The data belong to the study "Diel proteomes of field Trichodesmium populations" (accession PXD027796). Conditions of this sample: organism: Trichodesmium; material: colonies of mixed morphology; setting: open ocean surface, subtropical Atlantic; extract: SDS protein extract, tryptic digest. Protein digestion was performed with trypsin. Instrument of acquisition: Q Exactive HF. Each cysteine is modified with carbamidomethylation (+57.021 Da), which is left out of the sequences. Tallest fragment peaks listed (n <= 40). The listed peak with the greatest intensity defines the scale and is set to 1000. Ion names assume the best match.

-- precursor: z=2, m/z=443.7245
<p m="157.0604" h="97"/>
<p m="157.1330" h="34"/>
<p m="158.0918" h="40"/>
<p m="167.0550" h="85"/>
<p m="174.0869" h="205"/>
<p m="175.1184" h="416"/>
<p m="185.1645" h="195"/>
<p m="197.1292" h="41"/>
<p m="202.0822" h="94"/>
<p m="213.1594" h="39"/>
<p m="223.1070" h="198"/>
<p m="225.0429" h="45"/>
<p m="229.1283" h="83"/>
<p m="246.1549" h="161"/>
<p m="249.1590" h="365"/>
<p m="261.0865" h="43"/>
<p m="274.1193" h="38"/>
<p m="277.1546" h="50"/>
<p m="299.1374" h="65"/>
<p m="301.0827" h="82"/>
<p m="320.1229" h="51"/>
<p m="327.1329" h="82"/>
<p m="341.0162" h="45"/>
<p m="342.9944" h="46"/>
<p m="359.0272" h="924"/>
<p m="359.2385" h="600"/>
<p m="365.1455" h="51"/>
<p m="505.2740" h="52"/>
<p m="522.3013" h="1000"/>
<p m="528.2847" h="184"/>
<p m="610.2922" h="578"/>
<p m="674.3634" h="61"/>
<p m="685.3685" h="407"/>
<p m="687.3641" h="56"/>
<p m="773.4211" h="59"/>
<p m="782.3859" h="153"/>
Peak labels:
ion	m/z
y1 +R	175.1184
y2 +A	246.1549
y3 +L	359.2385
y4 +Y	522.3013
y5 +Y	685.3685
b2 +NS	202.0822
b3 +Y	365.1455
y1-NH3	158.0918
y2-NH3	229.1283
y4-NH3	505.2740
a2	174.0869
internal YL-CO	249.1590
internal YL	277.1546
internal YY-CO	299.1374
internal YY	327.1329
What it could be:
1. NSYYLAR, probability 0.99
Mods: none
Molecular formula: C40H59N11O12
Calculated monoisotopic mass: 885.4345 Da
Precursor mass error: -0.0 ppm
Observed mass: 885.434 Da
Termini: one end was not made by the enzyme
Order not fixed by the main ion series: N1-S2